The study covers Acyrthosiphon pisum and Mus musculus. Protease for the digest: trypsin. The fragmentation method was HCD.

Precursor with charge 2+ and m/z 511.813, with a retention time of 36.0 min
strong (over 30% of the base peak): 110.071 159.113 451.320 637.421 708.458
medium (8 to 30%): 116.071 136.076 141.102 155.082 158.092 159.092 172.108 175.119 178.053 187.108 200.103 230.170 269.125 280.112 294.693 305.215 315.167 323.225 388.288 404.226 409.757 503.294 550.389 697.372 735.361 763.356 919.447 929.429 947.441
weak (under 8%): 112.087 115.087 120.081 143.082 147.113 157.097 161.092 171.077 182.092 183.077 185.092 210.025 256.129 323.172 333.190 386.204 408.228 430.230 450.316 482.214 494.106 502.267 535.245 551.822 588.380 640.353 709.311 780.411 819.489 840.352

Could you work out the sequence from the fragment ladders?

With a charge of 2+, the precursor at m/z 511.813 amounts to 1021.611 Da as a neutral molecule.

From a start of water plus a proton (19.018), the y ions read from the C-terminal end:
y1 451.320: +432.302 = K(+304.21)
y2 550.389: +99.069 = V
y3 637.421: +87.032 = S
y4 708.458: +71.037 = A
Subtract the last y ion from the whole peptide (MH+): 314.16 = a gap, left open

The b ions, taken from the N-terminus, build up from a proton (1.007):
b2 187.108: +186.101 = a gap consistent with S + V
b3 315.167: +128.059 = Q
b4 386.204: +71.037 = A
Interval from the last b ion to the full peptide (MH+ less H2O): 618.40 = a gap, left open

Combined: (186.101 Da)QASVK[TMTpro]. These steps give only the mass of each gap.

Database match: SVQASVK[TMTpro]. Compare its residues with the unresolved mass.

The gap of 186.101 is SV, calculated 186.100.
Whole peptide: calculated 1021.609 Da, measured 1021.611.

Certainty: good
Labelled peaks:
159.11,a2
187.11,b2
305.22,cleaved tag
315.17,b3
386.20,b4
409.76,y5-H2O^2
451.32,y1
503.29,parent-NH3^2
550.39,y2
637.42,y3
708.46,y4
819.49,y5-NH3